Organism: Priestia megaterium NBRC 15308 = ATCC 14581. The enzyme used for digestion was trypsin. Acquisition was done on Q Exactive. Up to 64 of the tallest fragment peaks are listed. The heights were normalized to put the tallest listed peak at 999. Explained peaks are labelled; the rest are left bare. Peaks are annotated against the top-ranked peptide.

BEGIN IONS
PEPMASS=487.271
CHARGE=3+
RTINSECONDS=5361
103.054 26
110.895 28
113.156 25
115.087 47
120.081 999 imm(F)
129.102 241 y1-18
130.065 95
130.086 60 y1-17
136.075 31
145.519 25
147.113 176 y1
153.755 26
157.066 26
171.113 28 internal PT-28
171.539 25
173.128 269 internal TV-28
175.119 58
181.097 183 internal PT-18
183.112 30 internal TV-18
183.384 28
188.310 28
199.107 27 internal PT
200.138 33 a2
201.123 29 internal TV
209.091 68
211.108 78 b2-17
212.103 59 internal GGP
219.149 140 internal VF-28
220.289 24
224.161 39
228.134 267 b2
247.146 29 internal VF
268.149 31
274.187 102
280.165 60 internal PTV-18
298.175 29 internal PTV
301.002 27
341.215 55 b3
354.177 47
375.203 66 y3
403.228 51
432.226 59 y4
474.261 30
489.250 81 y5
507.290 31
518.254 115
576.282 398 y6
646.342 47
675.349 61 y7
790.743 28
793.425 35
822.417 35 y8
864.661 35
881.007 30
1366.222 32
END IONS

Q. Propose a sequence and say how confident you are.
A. LNIPTVFVSGGPMK
Certainty: secure
Could also be: nothing close

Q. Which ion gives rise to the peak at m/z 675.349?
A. You are looking at y7 at m/z 675.349, which corresponds to the last 7 residues (VSGGPMK), charge 1+.